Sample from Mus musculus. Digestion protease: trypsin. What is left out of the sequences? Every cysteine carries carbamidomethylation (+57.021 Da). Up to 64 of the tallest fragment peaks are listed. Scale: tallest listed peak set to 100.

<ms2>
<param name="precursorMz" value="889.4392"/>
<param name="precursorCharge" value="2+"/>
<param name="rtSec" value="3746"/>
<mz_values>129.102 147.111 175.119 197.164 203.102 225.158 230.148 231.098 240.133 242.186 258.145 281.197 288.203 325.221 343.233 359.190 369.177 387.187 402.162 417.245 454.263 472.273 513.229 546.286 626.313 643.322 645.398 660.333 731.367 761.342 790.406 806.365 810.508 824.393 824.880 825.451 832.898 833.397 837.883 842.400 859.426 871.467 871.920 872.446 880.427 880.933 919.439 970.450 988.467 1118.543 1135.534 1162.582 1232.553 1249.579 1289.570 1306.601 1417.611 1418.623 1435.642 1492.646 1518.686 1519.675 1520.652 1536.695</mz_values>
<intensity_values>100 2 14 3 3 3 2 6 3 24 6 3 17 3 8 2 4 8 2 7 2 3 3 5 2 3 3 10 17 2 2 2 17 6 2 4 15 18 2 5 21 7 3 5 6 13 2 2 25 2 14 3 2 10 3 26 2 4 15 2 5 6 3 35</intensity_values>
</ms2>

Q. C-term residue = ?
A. R = arginine.

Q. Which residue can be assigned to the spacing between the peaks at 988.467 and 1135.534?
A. Observed 147.067, residue mass 147.068, matched to phenylalanine (F).

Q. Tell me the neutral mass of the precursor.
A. 1776.864 Da, from (m/z − 1.00728) × 2.

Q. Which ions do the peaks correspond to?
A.
y1 +R 175.119
y2 +L 288.203
y3 +E 417.245
y4 +E 546.286
y5 +N 660.333
y6 +A 731.367
y7 +Q 859.426
y8 +E 988.467
y9 +F 1135.534
y10 +N 1249.579
y11 +G 1306.601
y12 +E 1435.642
y13 +T 1536.695
y14^2 +K 832.898
b2 +IK 242.186
b3 +T 343.233
b4 +E 472.273
b7 +GNF 790.406
b10 +EQA 1118.543
y7-NH3 842.400
y8-H2O 970.450
y10-NH3 1232.553
y11-NH3 1289.570
y12-NH3 1418.623
y13-H2O 1518.686
y13-NH3 1519.675
b2-NH3 225.158
b3-H2O 325.221
b4-H2O 454.263
b6-NH3 626.313
precursor-H2O^2 880.427
precursor-NH3^2 880.933
int. TE-CO 203.102
int. KT 230.148
int. TE 231.098
int. KTE 359.190
int. TEGN 402.162
y14^2 iso1 833.397

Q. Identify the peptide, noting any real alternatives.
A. IKTEGNFEQANEELR
Probability: 99%
Runners-up: none

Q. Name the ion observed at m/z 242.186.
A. The peak at m/z 242.186 comes from b2, that is, the first 2 residues (IK), charge 1+.

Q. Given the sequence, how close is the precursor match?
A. Calculated m/z 889.4394 implies an error of -0.2 ppm.

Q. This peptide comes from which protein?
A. Voltage-dependent L-type calcium channel subunit alpha-1S (Cacna1s, Q02789), residues 1477 to 1491.

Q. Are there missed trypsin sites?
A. 1: after K2.